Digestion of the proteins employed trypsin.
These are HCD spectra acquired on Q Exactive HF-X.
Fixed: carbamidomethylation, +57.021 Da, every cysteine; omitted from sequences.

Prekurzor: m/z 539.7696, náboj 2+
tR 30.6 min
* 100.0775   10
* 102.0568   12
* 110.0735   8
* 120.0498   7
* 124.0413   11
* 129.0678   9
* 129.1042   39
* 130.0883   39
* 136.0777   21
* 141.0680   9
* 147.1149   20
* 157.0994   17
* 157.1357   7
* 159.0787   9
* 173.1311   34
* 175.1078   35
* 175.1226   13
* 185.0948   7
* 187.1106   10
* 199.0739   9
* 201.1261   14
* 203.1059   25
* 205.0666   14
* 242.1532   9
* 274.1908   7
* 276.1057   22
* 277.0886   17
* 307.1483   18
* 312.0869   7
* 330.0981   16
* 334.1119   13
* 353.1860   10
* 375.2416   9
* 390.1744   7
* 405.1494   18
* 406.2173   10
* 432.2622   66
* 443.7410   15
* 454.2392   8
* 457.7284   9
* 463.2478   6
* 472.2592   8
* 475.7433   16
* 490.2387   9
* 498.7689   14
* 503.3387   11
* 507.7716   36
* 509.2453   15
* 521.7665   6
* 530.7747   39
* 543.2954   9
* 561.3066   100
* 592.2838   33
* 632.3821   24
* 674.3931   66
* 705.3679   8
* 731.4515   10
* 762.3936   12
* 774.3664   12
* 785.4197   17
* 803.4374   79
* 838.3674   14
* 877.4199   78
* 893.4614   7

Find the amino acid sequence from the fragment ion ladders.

A neutral mass of 1077.525 Da follows from the precursor at m/z 539.7696 with charge 2+.

Reading from the C-terminal end, the y series starts at water plus a proton (19.018):
y1 175.1226: +156.1048 = R
y2 274.1908: +99.0682 = V
y3 375.2416: +101.0508 = T
y4 432.2622: +57.0206 = G
y5 561.3066: +129.0444 = E
y6 674.3931: +113.0865 = L/I
y7 803.4374: +129.0443 = E
MH+ exceeds the last y ion by 275.09, corresponding to a mass that would fit M(+15.99) + Q

b-ion ladder, read starting at the N-terminus, from a single proton (1.007):
b(n) 129.0678: +128.0605 = a mass that would fit Q, or A + G
b(n) 276.1057: +147.0379 = M(+15.99)
b(n) 405.1494: +129.0437 = E

These singly charged ions give only part of the sequence: [128.0605]M[+15.9949]ELEGTVR. L is written for L/I.

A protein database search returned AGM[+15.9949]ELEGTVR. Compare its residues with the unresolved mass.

Gap 128.0605 -> AG (128.059)
Its calculated mass is 1077.512 Da, and the precursor gives 1077.525.

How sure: 99%
Fragment ions: y1 = 175.12, y2 = 274.19, y3 = 375.24, y4 = 432.26, y5 = 561.31, y6 = 674.39, y7 = 803.44, y8++ = 475.74, b2 = 129.07, b3 = 276.11, b4 = 405.15, y5-H2O = 543.30, y7-H2O = 785.42, y8-CH4SO++ = 443.74, b5-CH4SO = 454.24, precursor-CH4SO++ = 507.77, int. GM[+15.9949]E = 334.11, int. M[+15.9949]EL = 390.17, immonium E = 102.06